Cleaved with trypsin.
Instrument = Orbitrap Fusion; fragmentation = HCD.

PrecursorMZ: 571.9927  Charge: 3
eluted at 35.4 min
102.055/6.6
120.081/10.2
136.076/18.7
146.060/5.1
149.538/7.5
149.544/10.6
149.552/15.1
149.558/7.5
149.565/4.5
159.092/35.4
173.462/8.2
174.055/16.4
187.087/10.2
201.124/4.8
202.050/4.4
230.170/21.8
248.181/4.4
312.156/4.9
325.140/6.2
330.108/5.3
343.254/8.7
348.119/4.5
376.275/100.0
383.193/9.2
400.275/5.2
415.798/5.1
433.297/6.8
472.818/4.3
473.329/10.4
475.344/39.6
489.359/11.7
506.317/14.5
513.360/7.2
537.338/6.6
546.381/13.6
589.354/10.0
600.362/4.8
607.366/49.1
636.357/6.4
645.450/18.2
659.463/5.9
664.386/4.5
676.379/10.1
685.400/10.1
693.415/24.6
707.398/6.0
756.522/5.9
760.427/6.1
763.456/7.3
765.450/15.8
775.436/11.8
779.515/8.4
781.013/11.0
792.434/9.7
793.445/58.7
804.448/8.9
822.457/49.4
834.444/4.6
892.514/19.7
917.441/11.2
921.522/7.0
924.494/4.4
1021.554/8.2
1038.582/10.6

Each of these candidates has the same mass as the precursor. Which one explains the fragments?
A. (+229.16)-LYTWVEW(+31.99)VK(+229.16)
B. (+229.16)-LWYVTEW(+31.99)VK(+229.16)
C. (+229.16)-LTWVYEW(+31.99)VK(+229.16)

A
b and y ions matched to peaks: 11 for A, 7 for B and 7 for C.

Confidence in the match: 0.90
Interpreted peaks: E immonium = 102.055, Y immonium = 136.076, W immonium = 159.092, tag ion = 230.170, internal-EW(+31.99)-H2O = 330.108, b1+ = 343.254, internal-EW(+31.99) = 348.119, y1+ = 376.275, y2+ = 475.344, b2+ = 506.317, b3-H2O+ = 589.354, b3+ = 607.366, y3+ = 693.415, a4+ = 765.450, b4-H2O+ = 775.436, b4+ = 793.445, y4-H2O+ = 804.448, y4+ = 822.457, b5+ = 892.514, y5+ = 921.522, b6+ = 1021.554